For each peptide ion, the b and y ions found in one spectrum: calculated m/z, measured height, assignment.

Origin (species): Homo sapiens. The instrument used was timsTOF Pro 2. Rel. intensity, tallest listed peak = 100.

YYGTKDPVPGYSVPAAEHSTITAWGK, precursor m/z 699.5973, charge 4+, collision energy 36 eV
500.764,53% <y9++>
562.298,39% <y5>
565.285,43% <y10++>
621.295,36% <b11++>
684.849,100% <y13++>
728.325,55% <b6>
825.378,41% <b7>
859.431,38% <y16++>
863.462,28% <y8>
887.942,80% <y17++>
924.446,27% <b8>
936.468,29% <y18++>
1000.521,48% <y9>

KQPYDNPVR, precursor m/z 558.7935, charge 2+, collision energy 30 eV
371.240,62% <y3>
485.283,100% <y4>
600.310,21% <y5>
632.304,89% <b5>
763.373,34% <y6>
843.400,55% <b7>
860.426,44% <y7>
988.485,82% <y8>

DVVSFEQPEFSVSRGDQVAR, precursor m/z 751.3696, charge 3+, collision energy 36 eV
314.171,70% <b3>
548.271,57% <b5>
677.314,57% <b6>
724.368,83% <y13++>
788.397,76% <y14++>
852.919,57% <y15++>
926.453,100% <y16++>
969.969,5% <y17++>
1019.503,76% <y18++>

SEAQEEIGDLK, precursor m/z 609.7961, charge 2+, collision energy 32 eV
375.224,72% <y3>
416.178,100% <b4>
674.372,45% <y6>
803.415,63% <y7>
931.473,48% <y8>
1002.510,39% <y9>
1072.479,46% <b10>

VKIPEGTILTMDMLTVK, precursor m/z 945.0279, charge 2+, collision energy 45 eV
228.171,84% <b2>
341.255,79% <b3>
460.313,97% <y4>
567.350,57% <b5>
591.353,76% <y5>
624.372,100% <b6>
706.380,92% <y6>
725.419,58% <b7>
837.421,86% <y7>
938.469,55% <y8>
951.587,43% <b9>
1051.553,59% <y9>
1164.637,71% <y10>
1298.702,62% <b12>
1322.706,56% <y12>
1548.801,33% <y14>
1661.885,60% <y15>

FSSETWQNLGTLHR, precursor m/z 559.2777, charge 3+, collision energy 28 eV
425.262,78% <y3>
526.310,41% <y4>
552.230,68% <b5>
562.802,80% <y9++>
583.331,73% <y5>
613.325,74% <y10++>
696.415,49% <y6>
721.363,78% <y12++>
738.309,31% <b6>
764.879,55% <y13++>
810.458,59% <y7>
866.368,34% <b7>
938.517,100% <y8>

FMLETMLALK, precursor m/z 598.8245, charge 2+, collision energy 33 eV
676.406,74% <y6>
805.449,49% <y7>
918.533,52% <y8>
937.452,100% <b8>
1049.573,56% <y9>

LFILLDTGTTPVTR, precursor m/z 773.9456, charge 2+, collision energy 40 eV
261.160,34% <b2>
374.244,88% <b3>
472.288,77% <y4>
487.328,58% <b4>
573.336,56% <y5>
600.412,52% <b5>
674.383,58% <y6>
731.405,55% <y7>
816.487,77% <b7>
832.452,98% <y8>
947.479,32% <y9>
974.556,100% <b9>
1060.563,39% <y10>
1173.647,41% <y11>
1286.731,36% <y12>

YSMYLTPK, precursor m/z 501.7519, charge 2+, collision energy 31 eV
244.166,60% <y2>
345.213,100% <y3>
458.297,7% <y4>
621.361,68% <y5>
752.401,59% <y6>
839.433,24% <y7>

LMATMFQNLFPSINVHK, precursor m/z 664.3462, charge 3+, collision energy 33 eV
245.132,46% <b2>
383.240,90% <y3>
397.730,66% <y7++>
471.264,100% <y8++>
497.283,97% <y4>
610.367,52% <y5>
648.857,72% <y11++>
695.326,59% <b6>
697.399,33% <y6>
722.391,58% <y12++>
794.452,52% <y7>
838.435,97% <y14++>
873.953,84% <y15++>
937.427,68% <b8>
939.474,63% <y16++>
941.520,84% <y8>
1050.511,50% <b9>
1296.706,38% <y11>

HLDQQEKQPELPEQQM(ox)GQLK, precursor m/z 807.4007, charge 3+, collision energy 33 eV
251.150,96% <b2>
504.249,100% <b8++>
537.766,16% <y9++>
552.775,92% <b9++>
592.312,71% <y5>
617.297,71% <b10++>
707.356,9% <y12++>
879.432,25% <b7>
1007.490,61% <b8>
1028.012,59% <y17++>
1074.525,48% <y9>
1085.526,84% <y18++>
1413.704,46% <y12>